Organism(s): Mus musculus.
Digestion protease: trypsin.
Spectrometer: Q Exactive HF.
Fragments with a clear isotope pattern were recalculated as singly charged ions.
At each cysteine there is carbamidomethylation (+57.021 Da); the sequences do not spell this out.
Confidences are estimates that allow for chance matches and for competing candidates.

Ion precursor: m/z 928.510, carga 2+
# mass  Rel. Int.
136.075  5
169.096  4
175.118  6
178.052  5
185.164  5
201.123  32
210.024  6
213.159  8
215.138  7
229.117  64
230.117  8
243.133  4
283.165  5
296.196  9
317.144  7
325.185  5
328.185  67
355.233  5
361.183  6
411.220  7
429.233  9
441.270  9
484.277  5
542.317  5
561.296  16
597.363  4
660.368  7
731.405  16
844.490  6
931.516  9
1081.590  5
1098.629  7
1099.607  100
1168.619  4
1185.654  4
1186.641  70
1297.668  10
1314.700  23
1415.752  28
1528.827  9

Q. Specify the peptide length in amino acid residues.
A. It contains 18 residues.

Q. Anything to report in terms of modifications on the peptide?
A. Yes. To report: deamidation on Q17.

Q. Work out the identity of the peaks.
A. 1099.607 y11; 1186.641 y12; 328.185 b3; 229.117 b2; 201.123 a2; 1415.752 y14; 1314.700 y13; 561.296 y5; 731.405 y7; 1297.668 y13-NH3; 931.516 y9; 1528.827 y15; 441.270 b4; 213.159 int(IV); 215.138 int(LT); 317.144 int(TQS); 660.368 y6; 844.490 y8; 361.183 y3; 175.118 y1; 1081.590 y11-H2O; 542.317 b5; 185.164 int(IV-CO); 169.096 int(PA); 1168.619 y12-H2O

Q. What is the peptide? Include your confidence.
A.
1. DIVLTQSPASLAVSLGQ[Deamidated]R [0.95]

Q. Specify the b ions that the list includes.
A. b2, b3, b4 and b5.